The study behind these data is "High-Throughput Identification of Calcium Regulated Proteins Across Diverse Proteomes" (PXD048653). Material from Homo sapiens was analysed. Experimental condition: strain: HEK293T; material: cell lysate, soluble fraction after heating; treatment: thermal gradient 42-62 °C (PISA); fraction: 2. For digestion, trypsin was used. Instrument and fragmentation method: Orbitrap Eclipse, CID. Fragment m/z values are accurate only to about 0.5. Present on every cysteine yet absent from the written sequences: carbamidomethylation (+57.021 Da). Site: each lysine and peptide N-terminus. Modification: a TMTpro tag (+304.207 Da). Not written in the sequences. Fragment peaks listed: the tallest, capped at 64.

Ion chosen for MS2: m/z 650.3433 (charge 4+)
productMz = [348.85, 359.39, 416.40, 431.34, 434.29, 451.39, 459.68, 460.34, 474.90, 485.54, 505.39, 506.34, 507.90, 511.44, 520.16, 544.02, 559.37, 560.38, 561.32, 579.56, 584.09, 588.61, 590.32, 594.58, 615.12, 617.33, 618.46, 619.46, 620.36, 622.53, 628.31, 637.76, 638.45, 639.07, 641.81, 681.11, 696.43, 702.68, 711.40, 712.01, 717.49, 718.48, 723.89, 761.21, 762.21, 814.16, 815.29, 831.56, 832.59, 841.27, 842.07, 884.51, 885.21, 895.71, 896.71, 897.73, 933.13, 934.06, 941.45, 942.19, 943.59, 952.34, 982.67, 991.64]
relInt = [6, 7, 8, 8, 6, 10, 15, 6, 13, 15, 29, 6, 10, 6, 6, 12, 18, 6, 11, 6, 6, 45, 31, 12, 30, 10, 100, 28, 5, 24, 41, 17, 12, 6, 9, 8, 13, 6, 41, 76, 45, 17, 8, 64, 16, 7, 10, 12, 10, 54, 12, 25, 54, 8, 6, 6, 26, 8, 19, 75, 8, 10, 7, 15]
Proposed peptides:
* EAIVNSCVFVHQTLHQANAR: confident, 99%
PTMs: only the fixed ones; Molecular formula: C106[13C]7H181N33[15N]2O33S; Precursor error: -0.6 ppm; Matched intensity: 55%; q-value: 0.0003; Protein's organism: Homo sapiens; Precursor neutral mass: 2597.344 Da; Order not fixed by the main ion series: H11-T13, A17-R20
Annotation: 348.85 [y6^2] | 431.34 [y4] | 434.29 [b1] | 474.90 [y12^3] | 505.39 [b2] | 506.34 [b2 isotope] | 507.90 [y13^3] | 559.37 [y5] | 560.38 [y5 isotope] | 561.32 [y14^3] | 588.61 [y10^2] | 590.32 [a3 or y15^3] | 618.46 [b3] | 619.46 [b3 isotope] | 628.31 [y16^3] | 637.76 [y11^2] | 696.43 [y6] | 711.40 [y12^2] | 717.49 [b4] | 718.48 [b4 isotope] | 761.21 [y13^2] | 831.56 [b5] | 841.27 [y14^2] | 884.51 [y15^2] | 895.71 [b13^2] | 941.45 [y16^2] | 952.34 [b14^2]